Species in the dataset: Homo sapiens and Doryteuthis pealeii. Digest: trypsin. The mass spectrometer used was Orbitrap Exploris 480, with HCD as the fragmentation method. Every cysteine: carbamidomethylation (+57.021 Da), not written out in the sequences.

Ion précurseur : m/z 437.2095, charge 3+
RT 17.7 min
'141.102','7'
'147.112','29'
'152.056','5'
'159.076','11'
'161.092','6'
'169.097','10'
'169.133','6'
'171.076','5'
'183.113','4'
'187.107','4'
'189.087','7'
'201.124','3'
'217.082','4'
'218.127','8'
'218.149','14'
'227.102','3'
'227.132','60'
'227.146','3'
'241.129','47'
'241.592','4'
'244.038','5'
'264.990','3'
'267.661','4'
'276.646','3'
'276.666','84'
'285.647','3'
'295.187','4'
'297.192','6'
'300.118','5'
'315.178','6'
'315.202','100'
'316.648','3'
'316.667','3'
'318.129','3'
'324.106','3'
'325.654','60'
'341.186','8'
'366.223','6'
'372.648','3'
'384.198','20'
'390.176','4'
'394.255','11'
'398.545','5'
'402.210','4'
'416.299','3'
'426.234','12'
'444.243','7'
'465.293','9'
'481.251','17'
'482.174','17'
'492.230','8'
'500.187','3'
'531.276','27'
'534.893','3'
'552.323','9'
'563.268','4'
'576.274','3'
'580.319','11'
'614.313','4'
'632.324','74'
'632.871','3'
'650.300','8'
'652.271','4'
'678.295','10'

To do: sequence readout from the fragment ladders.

Precursor m/z = 437.2095, charge = 3+, neutral mass = 1308.607 Da.

With water plus a proton (19.018) as the starting point, the y ladder from the C-terminus reads:
y1 147.112: +128.094 = K
y2 218.149: +71.037 = A
y3 315.202: +97.053 = P
y4 444.243: +129.041 = E
y5 531.276: +87.033 = S
y6 632.324: +101.048 = T
Remainder from the last y ion to MH+: 677.29 = a gap, not read here

From the N-terminus, the b series, with one proton (1.007) as its origin:
b2 159.076: +158.069 = possibly A + S, or G + T
b3 315.178: +156.102 = R
b4 482.174: +166.996 = S(+79.97)
b6 678.295: +196.121 = possibly P + V

So far the sequence reads (158.069 Da)RS[Phospho](196.121 Da)TSEPAK, with masses in place of the unread parts.

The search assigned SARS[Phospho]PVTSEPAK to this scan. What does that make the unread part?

SA accounts for the 158.069 gap (calc. 158.069).
PV accounts for the 196.121 gap (calc. 196.121).
Its calculated mass is 1308.607 Da, and the precursor gives 1308.607.

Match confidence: very high
Fragment assignments: 147.11 -> y1, 218.15 -> y2, 315.20 -> y3, 444.24 -> y4, 531.28 -> y5, 632.32 -> y6, 316.67 -> y6(2+), 576.27 -> y10(2+), 159.08 -> b2, 315.18 -> b3, 482.17 -> b4, 241.59 -> b4(2+), 678.30 -> b6, 390.18 -> b7(2+), 201.12 -> y2-NH3, 297.19 -> y3-H2O, 426.23 -> y4-H2O, 614.31 -> y6-H2O, 384.20 -> b4-H3PO4, 481.25 -> b5-H3PO4, 241.13 -> b5-H3PO4(2+), 580.32 -> b6-H3PO4, 341.19 -> b7-H3PO4(2+), 650.30 -> a6, 141.10 -> int PA-CO, 161.09 -> int TS-CO, 169.10 -> int PA, 171.08 -> int TS-H2O, 189.09 -> int TS, 217.08 -> int SE, 227.10 -> int EP, 300.12 -> int TSE-H2O, 318.13 -> int TSE, 324.11 -> int RS[Phospho]